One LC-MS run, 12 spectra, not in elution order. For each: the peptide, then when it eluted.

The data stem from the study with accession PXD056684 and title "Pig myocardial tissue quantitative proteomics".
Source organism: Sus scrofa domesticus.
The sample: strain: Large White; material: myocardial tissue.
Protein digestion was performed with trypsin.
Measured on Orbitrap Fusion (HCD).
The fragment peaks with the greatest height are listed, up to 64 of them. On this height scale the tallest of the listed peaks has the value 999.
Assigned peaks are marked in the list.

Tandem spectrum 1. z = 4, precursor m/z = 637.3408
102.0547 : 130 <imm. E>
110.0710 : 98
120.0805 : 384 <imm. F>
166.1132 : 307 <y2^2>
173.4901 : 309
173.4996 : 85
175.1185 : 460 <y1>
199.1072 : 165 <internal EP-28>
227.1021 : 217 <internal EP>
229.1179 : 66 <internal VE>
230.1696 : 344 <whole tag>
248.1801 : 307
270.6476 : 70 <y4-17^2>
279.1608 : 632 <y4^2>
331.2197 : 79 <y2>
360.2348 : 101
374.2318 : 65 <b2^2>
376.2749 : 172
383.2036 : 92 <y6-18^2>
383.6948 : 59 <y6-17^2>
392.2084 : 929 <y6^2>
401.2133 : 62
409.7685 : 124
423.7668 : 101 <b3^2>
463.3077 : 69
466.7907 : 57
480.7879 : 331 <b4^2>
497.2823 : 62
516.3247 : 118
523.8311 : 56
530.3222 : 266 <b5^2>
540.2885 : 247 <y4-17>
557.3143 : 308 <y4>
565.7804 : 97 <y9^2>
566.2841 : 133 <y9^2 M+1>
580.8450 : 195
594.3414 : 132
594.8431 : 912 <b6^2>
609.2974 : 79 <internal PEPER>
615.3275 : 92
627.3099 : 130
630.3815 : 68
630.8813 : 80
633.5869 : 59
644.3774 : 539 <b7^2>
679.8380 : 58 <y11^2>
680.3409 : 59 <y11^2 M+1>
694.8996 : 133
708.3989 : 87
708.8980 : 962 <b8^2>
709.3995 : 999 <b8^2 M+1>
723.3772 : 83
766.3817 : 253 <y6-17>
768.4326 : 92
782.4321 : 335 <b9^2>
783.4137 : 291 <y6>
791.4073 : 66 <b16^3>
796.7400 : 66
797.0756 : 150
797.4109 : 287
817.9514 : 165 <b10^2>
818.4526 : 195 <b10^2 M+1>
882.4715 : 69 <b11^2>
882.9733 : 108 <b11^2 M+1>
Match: [TMT6plex]-C[Carbamidomethyl]K[TMT6plex]VNVEVEFAEPEPERR (99%)
Retention time: 72.2 min

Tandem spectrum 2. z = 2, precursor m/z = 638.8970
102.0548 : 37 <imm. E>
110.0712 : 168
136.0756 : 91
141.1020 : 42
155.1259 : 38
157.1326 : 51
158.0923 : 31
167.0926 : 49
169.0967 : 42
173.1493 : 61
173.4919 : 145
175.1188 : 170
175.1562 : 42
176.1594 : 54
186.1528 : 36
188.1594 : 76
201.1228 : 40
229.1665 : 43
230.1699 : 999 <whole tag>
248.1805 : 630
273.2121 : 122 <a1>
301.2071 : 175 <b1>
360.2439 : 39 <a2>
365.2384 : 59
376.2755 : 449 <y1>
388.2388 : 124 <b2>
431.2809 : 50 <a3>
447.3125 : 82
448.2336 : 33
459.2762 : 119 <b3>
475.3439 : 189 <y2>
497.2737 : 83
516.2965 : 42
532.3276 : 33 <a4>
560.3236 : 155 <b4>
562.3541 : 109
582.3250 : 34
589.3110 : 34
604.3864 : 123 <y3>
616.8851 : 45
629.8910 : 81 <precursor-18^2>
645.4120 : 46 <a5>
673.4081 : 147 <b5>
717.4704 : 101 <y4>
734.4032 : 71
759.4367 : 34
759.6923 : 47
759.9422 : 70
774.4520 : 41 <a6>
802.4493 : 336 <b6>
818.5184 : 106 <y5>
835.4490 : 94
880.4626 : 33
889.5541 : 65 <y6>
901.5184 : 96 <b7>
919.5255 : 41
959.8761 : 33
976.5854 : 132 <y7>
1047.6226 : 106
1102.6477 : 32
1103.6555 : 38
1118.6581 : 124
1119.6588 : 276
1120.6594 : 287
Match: [TMT6plex]-ASATLEVK[TMT6plex] (99%)
Retention time: 58.0 min

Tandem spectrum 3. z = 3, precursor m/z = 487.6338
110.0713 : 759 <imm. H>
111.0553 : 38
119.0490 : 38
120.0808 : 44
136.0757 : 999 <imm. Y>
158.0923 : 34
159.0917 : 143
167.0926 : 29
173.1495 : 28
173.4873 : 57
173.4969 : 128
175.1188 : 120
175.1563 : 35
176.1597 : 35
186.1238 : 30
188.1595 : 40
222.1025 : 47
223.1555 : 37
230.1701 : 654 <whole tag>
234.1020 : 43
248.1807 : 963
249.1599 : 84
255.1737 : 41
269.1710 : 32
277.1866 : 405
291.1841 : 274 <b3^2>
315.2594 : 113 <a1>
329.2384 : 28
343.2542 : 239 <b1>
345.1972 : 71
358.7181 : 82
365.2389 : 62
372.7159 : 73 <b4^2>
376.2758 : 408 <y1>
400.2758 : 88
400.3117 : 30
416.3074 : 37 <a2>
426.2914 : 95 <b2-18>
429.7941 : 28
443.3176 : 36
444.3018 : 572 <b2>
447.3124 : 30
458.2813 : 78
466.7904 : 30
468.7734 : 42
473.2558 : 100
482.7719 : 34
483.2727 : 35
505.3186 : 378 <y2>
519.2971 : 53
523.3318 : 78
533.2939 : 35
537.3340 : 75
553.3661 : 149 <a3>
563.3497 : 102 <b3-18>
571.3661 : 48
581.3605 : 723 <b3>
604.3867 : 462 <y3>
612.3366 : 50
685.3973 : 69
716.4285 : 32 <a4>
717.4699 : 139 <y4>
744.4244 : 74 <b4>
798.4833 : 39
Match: [TMT6plex]-ITHYIVEK[TMT6plex] (99%)
Retention time: 67.6 min

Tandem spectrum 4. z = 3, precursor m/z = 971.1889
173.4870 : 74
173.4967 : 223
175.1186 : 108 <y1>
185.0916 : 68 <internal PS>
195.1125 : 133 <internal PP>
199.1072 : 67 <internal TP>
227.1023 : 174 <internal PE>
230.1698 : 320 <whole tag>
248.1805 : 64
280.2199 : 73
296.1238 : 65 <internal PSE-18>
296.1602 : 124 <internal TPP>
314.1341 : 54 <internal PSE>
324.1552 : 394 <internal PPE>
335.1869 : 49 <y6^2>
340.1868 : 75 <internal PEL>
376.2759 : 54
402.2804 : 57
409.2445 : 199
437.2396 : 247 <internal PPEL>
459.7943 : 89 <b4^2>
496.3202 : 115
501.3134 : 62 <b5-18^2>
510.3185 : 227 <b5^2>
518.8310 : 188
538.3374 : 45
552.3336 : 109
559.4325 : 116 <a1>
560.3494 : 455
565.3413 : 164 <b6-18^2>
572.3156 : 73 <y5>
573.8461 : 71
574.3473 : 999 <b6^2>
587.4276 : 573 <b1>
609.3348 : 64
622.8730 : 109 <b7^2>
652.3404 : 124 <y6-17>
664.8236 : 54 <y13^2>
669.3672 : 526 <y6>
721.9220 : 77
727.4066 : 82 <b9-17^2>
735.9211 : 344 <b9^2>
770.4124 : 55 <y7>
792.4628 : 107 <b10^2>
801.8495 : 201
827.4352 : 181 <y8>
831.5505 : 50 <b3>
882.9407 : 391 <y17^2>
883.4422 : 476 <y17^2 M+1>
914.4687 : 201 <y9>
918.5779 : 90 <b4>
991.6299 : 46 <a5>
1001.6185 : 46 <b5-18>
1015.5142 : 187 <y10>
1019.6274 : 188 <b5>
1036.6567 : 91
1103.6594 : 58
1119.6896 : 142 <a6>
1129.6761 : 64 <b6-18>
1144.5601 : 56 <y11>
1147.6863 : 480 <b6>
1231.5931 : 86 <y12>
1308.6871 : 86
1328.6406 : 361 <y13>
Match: [TMT6plex]-K[TMT6plex]PFSTQPPELPSETSGTPPTQAR (99%)
Retention time: 90.7 min

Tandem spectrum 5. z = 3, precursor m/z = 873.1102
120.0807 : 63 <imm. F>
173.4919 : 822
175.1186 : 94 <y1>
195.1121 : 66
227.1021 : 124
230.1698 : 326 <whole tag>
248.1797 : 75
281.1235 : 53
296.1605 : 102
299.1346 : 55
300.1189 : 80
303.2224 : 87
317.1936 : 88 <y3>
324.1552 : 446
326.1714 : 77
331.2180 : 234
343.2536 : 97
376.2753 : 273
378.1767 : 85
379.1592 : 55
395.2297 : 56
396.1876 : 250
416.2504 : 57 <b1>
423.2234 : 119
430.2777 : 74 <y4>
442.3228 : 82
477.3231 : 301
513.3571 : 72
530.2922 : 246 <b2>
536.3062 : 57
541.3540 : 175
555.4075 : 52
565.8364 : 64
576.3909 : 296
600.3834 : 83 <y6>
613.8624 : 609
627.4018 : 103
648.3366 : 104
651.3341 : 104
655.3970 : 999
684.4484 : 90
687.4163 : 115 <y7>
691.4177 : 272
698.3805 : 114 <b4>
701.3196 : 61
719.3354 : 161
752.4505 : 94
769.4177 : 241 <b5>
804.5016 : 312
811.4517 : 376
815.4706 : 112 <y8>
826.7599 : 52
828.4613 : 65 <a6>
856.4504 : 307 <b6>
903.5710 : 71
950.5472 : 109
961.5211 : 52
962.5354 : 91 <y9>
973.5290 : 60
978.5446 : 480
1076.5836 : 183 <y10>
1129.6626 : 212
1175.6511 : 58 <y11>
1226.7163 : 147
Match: [TMT6plex]-WNPAASPSDTGEVNFQSGIIAAR (99%)
Retention time: 168.9 min

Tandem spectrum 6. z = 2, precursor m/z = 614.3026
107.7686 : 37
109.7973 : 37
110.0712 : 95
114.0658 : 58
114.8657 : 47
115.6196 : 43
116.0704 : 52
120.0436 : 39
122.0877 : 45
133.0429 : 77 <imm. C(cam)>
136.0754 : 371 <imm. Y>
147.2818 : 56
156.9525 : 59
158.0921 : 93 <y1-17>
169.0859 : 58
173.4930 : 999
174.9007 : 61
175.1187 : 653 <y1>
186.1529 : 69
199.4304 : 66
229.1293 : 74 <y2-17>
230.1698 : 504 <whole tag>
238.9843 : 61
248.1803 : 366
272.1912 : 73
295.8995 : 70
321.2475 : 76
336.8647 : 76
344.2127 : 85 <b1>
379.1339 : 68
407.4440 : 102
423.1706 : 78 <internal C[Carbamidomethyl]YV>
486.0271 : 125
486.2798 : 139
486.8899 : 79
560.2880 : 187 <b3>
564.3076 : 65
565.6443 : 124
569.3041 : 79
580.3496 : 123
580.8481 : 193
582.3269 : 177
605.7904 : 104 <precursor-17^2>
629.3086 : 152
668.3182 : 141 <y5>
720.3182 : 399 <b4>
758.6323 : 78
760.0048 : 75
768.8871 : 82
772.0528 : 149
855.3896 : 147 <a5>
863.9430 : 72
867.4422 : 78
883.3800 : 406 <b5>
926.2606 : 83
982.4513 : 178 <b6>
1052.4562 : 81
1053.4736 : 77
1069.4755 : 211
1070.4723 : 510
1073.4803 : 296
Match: [TMT6plex]-NSEC[Carbamidomethyl]YVAR (99%)
Retention time: 18.5 min

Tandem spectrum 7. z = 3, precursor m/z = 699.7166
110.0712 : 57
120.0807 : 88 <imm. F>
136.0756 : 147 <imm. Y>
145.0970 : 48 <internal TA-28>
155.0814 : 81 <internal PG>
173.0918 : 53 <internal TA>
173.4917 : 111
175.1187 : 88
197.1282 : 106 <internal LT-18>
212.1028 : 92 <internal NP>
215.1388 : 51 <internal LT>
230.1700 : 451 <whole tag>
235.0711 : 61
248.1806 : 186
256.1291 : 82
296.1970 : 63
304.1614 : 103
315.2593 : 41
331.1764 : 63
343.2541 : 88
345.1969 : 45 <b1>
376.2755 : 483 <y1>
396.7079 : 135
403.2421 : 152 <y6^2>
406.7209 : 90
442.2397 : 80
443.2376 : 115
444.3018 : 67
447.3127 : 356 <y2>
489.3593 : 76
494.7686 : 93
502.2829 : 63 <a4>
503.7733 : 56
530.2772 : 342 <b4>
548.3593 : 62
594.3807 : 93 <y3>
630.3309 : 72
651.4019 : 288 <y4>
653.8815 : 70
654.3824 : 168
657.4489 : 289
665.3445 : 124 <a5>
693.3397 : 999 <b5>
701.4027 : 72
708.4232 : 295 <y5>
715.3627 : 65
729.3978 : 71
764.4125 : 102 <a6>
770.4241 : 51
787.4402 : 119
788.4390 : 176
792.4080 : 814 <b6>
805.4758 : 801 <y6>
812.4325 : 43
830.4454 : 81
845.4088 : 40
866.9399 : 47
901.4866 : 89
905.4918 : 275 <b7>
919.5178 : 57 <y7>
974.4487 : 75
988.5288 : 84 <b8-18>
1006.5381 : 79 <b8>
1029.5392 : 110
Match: [TMT6plex]-DGGAYVLTATNPGGFAK[TMT6plex] (99%)
Retention time: 136.0 min

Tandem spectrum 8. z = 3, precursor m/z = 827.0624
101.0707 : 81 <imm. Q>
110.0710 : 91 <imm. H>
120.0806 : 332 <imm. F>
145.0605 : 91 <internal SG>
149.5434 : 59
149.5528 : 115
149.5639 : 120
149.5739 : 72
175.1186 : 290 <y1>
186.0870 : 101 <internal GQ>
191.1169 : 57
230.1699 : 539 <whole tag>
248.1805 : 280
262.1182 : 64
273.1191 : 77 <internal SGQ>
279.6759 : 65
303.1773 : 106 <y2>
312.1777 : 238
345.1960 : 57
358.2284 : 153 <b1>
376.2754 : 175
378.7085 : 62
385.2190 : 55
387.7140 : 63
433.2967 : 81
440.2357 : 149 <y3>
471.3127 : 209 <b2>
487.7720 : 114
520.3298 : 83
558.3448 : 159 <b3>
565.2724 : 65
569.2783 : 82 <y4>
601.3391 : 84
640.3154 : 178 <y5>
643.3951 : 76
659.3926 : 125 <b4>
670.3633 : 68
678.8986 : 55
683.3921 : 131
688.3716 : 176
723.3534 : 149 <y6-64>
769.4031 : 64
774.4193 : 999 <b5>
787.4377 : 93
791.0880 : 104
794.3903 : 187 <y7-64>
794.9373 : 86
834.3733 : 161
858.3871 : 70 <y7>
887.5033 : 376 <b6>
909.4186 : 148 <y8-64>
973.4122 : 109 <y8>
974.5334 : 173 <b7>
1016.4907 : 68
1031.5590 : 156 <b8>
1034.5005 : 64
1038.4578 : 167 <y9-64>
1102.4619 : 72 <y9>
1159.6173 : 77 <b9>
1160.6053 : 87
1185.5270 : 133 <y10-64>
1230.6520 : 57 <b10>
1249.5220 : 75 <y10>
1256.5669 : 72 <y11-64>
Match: [TMT6plex]-QLSTDLSGQAFEDAM[Oxidation]AEHQR (99%)
Retention time: 84.8 min

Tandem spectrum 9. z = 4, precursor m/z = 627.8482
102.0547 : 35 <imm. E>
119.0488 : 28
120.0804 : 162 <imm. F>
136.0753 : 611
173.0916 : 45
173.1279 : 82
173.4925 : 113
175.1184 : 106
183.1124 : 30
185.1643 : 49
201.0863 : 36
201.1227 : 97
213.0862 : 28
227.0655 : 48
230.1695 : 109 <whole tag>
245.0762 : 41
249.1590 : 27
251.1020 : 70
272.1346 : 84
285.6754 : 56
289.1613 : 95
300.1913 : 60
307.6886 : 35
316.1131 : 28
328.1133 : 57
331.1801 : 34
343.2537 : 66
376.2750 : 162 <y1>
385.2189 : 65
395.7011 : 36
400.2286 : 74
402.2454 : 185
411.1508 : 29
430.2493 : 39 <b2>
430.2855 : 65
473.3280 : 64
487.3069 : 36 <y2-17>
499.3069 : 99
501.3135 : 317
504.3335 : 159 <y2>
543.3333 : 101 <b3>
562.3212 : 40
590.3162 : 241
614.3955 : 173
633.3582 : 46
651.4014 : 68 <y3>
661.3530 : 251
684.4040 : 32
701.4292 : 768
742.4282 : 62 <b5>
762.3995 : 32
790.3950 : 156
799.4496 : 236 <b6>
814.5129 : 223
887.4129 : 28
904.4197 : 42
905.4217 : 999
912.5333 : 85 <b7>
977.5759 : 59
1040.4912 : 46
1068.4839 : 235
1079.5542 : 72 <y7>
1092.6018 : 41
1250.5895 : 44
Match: [TMT6plex]-EALAQGLVTAVFPDDTFQK[TMT6plex] (99%)
Likely co-fragmented peptide: [TMT6plex]-LSC[Carbamidomethyl]AEDYLSLVLNR (3+), giving 175.12 y1; 289.16 y2; 402.25 y3; 430.29 b2; 501.31 y4; 590.32 b3; 614.40 y5; 661.35 b4; 701.43 y6; 790.40 b5; 814.51 y7; 905.42 b6; 977.58 y8; 1068.48 b7; 1092.60 y9
Retention time: 244.2 min

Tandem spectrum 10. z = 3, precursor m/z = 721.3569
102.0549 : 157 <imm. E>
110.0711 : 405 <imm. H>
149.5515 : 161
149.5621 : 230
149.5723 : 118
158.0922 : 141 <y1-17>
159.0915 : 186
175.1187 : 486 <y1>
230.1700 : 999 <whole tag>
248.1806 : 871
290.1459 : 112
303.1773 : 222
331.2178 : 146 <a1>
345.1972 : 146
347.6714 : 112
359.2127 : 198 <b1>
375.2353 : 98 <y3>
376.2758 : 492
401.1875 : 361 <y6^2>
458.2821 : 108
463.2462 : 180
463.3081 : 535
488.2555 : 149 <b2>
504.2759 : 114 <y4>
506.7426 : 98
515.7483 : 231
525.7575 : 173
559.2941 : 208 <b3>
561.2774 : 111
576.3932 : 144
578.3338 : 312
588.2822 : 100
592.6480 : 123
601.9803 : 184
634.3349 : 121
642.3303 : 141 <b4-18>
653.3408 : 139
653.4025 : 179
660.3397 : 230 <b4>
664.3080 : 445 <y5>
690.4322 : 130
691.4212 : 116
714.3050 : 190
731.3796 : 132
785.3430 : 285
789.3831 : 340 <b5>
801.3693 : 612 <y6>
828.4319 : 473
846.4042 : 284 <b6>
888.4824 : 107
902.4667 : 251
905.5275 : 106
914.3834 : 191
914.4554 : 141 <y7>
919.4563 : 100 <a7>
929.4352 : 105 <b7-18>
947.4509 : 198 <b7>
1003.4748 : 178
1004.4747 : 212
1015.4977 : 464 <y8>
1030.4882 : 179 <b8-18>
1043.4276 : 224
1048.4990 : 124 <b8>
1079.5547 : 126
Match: [TMT6plex]-EEATEGTTVTLHC[Carbamidomethyl]ELSR (99%)
Retention time: 53.7 min

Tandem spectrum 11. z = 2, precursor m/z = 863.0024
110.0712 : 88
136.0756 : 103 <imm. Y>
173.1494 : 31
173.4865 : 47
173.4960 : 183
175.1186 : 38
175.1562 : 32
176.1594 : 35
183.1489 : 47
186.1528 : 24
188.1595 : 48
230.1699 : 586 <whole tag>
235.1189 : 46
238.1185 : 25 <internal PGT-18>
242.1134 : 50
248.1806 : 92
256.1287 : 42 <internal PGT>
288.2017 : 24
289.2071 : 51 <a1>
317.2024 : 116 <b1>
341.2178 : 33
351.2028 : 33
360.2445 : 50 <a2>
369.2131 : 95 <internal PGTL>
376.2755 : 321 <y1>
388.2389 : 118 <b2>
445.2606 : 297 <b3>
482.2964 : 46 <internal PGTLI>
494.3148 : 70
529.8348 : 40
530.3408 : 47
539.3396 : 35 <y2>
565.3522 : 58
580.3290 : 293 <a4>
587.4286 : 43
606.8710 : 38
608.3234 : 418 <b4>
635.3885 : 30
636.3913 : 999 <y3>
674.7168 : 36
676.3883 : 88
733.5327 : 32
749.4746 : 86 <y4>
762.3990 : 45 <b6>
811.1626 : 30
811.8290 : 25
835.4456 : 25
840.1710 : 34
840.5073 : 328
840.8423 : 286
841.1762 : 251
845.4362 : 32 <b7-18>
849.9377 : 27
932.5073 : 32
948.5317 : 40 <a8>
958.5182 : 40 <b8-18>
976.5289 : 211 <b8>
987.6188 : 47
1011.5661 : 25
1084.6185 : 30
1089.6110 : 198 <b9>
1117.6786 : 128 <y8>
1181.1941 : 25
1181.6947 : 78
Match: [TMT6plex]-SAGYPGTLIPYK[TMT6plex] (99%)
Retention time: 126.4 min

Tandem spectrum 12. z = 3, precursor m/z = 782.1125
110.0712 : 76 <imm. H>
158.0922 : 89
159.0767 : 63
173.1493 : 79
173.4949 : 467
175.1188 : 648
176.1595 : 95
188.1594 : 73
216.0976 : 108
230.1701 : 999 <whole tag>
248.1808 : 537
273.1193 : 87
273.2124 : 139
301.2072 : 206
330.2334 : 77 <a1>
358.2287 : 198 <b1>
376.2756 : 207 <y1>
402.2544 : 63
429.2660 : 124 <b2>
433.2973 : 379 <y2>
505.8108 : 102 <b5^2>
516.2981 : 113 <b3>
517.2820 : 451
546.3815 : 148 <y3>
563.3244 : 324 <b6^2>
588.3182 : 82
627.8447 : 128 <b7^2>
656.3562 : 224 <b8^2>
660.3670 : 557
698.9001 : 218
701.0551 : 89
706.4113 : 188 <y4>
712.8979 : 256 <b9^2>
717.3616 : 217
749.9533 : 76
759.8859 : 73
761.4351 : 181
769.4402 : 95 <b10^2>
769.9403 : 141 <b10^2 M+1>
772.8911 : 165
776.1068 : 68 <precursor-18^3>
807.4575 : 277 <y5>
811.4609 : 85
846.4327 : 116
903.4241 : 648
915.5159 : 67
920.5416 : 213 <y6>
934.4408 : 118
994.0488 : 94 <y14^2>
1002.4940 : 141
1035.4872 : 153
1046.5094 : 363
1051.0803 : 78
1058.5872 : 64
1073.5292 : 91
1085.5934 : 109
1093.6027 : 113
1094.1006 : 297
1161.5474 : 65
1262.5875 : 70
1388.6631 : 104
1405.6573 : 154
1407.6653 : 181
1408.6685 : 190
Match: [TMT6plex]-QASHK[TMT6plex]DEGILTC[Carbamidomethyl]IGK[TMT6plex] (99%)
Retention time: 68.7 min